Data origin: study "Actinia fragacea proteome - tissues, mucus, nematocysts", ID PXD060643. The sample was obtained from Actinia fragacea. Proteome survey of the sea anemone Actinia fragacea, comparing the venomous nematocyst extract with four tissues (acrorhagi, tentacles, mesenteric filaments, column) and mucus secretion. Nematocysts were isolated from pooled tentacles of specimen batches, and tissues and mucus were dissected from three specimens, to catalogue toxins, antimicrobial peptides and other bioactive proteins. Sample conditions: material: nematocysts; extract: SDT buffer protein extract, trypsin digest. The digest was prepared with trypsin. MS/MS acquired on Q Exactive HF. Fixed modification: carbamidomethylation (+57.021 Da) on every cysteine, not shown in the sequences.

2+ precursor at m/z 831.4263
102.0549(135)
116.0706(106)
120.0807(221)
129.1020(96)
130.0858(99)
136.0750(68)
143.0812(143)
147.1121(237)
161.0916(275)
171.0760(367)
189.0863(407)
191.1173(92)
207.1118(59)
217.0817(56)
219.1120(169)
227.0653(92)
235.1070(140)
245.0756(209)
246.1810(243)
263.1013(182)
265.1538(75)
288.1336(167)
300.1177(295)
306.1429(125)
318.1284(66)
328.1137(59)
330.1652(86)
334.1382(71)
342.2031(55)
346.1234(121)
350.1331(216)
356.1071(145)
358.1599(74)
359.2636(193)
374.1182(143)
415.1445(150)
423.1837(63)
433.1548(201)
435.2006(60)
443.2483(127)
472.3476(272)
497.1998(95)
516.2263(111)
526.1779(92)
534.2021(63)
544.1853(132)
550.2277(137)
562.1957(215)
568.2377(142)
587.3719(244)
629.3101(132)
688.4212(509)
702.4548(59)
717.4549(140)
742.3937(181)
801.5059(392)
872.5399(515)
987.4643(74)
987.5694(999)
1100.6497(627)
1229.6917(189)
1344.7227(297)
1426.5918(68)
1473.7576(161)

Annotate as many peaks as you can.
* 147.1121 = y(1)
* 246.1810 = y(2)
* 359.2636 = y(3)
* 472.3476 = y(4)
* 587.3719 = y(5)
* 688.4212 = y(6)
* 801.5059 = y(7)
* 872.5399 = y(8)
* 987.5694 = y(9)
* 1100.6497 = y(10)
* 1229.6917 = y(11)
* 1344.7227 = y(12)
* 1473.7576 = y(13)
* 189.0863 = b(2)
* 318.1284 = b(3)
* 433.1548 = b(4)
* 562.1957 = b(5)
* 129.1020 = y(1)-H2O
* 130.0858 = y(1)-NH3
* 171.0760 = b(2)-H2O
* 300.1177 = b(3)-H2O
* 415.1445 = b(4)-H2O
* 544.1853 = b(5)-H2O
* 161.0916 = a(2)
* 534.2021 = a(5)
* 217.0817 = int(TD)
* 227.0653 = int(ED-H2O)
* 245.0756 = int(ED)
* 328.1137 = int(TED-H2O)
* 330.1652 = int(LTD)
* 342.2031 = int(DLL)
* 346.1234 = int(TED)
* 356.1071 = int(EDE-H2O)
* 358.1599 = int(DEL)
* 374.1182 = int(EDE)
* 443.2483 = int(LTDL)
* 102.0549 = immonium E

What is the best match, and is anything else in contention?
STEDELDALTDLLVK
Estimated probability: 99%
Next best: none

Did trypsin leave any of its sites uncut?
There are none.

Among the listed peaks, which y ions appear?
y1, y2, y3, y4, y5, y6, y7, y8, y9, y10, y11, y12 and y13.